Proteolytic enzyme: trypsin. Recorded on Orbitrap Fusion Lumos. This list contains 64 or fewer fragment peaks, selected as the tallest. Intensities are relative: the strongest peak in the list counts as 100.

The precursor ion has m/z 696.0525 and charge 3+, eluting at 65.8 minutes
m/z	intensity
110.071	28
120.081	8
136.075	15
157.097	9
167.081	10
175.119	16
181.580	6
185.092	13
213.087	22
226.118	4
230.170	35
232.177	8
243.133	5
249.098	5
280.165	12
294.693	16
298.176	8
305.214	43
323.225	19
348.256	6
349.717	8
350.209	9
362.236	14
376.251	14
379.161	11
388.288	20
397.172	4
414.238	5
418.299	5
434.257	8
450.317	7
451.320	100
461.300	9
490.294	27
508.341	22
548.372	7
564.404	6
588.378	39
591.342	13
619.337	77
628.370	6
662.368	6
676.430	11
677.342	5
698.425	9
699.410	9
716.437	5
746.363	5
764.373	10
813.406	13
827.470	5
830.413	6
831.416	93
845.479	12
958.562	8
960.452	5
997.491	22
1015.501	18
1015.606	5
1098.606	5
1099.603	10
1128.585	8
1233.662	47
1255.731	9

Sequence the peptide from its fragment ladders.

The precursor ion at m/z 696.0525 carries charge 3+, so its neutral mass is 2085.136 Da.

The y series goes from the C-terminus, and its starting value is water plus a proton (19.018):
y1 451.320: +432.302 = K(+304.21)
y2 588.378: +137.058 = H
y3 716.437: +128.059 = Q
y4 845.479: +129.042 = E
y5 958.562: +113.083 = L/I
y(n) 1255.731: +297.169 = a gap, not read here
Going from the last y ion to the whole peptide (MH+): 830.41 = a gap, not read here

b-ion ladder, read starting at the N-terminus, from a single proton (1.007):
b1 362.236: +361.229 = G with the terminal +304.21
b2 490.294: +128.058 = Q
b3 619.337: +129.043 = E
b5 831.416: +212.079 = a mass that would fit D + P
b7 1015.501: +184.085 = a mass that would fit P + S
b8 1128.585: +113.084 = L/I

Result: [TMTpro]-GQE(212.079 Da)(184.085 Da)LLEQHK[TMTpro], incomplete where a mass is shown. L stands for leucine or isoleucine, which have the same mass.

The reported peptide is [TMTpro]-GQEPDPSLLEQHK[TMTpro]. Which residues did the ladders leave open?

The gap of 212.079 is PD, calculated 212.080.
The gap of 184.085 is PS, calculated 184.085.
The peptide's calculated mass is 2085.135 Da.

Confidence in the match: very strong
What each peak is:
mz,ion
451.32,y1
588.38,y2
294.69,y2(2+)
716.44,y3
845.48,y4
958.56,y5
1255.73,y8
628.37,y8(2+)
362.24,b1
490.29,b2
619.34,b3
831.42,b5
1015.50,b7
1128.59,b8
698.43,y3-18
699.41,y3-17
350.21,y3-17(2+)
827.47,y4-18
414.24,y4-18(2+)
813.41,b5-18
997.49,b7-18
591.34,a3
157.10,PS-28 internal
167.08,PS-18 internal
185.09,PS internal
213.09,PD internal
243.13,LE internal
280.17,PSL-18 internal
298.18,PSL internal
397.17,PDPS internal
110.07,immonium H
305.21,intact tag